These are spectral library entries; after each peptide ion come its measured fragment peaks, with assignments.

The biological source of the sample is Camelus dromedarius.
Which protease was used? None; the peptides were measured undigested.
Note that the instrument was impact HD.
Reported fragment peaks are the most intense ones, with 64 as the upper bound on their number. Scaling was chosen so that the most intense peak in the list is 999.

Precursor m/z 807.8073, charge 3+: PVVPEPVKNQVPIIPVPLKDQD
* 296.198 476 [b3]
* 324.229 130 [PII internal]
* 339.241 44 [PLK internal]
* 358.188 53 [y6++]
* 423.228 36 [VPEP internal]
* 446.755 59
* 453.247 39
* 456.249 471 [y8++]
* 470.275 59 [VKNQ internal]
* 482.282 41
* 496.295 50
* 505.228 57 [y4]
* 512.793 226 [y9++]
* 520.352 41 [PIIPV internal]
* 522.295 182 [b5]
* 531.318 24
* 535.367 32 [PVPLK internal]
* 539.335 26
* 544.813 345 [b10++]
* 551.822 43
* 580.349 227
* 585.339 25 [b11-H2O++]
* 585.837 111 [b11-NH3++]
* 590.298 26
* 594.350 464 [b11++]
* 601.357 24
* 608.367 105
* 617.862 473 [y11++]
* 634.354 24
* 640.408 28
* 642.880 225 [b12++]
* 650.386 34 [PVPLKD internal]
* 657.905 76
* 666.399 132 [PVKNQV internal]
* 683.320 22
* 699.421 426 [b13++]
* 706.428 51
* 709.745 23
* 715.369 560 [y6]
* 718.418 114 [b7]
* 741.964 109
* 754.843 52
* 755.960 361 [b14++]
* 785.888 22
* 793.879 74
* 802.885 36
* 804.374 82
* 804.876 160
* 809.443 28
* 811.379 107
* 814.439 37 [y7]
* 892.504 139
* 894.469 32 [y8-NH3]
* 911.491 999 [y8]
* 1024.579 111 [y9]
* 1060.625 59
* 1063.608 208 [y19++]
* 1071.596 104 [b10-NH3]
* 1101.633 150
* 1187.692 190 [b11]
* 1215.726 49
* 1234.716 179 [y11]
* 1369.831 72
* 1573.782 66
Estimated confidence: 0.99

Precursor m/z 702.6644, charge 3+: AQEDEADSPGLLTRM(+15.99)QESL
* 311.142 126
* 323.148 247
* 329.147 370 [b3]
* 339.148 117
* 341.155 191
* 353.152 153
* 356.109 293 [EDE-H2O internal]
* 367.174 166
* 369.169 105
* 374.124 115 [EDE internal]
* 381.154 161
* 383.136 120
* 397.181 111
* 399.187 254
* 427.145 172 [b4-NH3]
* 431.706 139 [y7-H2O++]
* 444.170 316 [b4]
* 457.142 121
* 458.214 116
* 488.235 125
* 497.258 240 [y8++]
* 500.700 210
* 545.229 159 [a5]
* 555.193 245
* 560.187 311
* 561.250 318 [RM(+15.99)QE internal]
* 565.295 204
* 573.218 375 [b5]
* 611.200 126
* 621.838 188 [y11-H2O++]
* 629.212 129
* 630.835 686 [y11++]
* 644.249 165 [b6]
* 647.221 199
* 662.300 284
* 685.346 163
* 688.254 128
* 699.290 732
* 699.373 235
* 699.872 662
* 700.453 162
* 705.371 125
* 706.329 438
* 706.919 16
* 749.334 192
* 759.283 138 [b7]
* 773.360 129
* 775.377 173
* 779.379 360 [y6]
* 816.438 228
* 828.313 401 [b8-H2O]
* 846.315 507 [b8]
* 880.428 999 [y7]
* 993.506 345 [y8]
* 1000.389 274 [b10]
* 1113.487 281 [b11]
* 1411.814 389
Estimated confidence: 0.99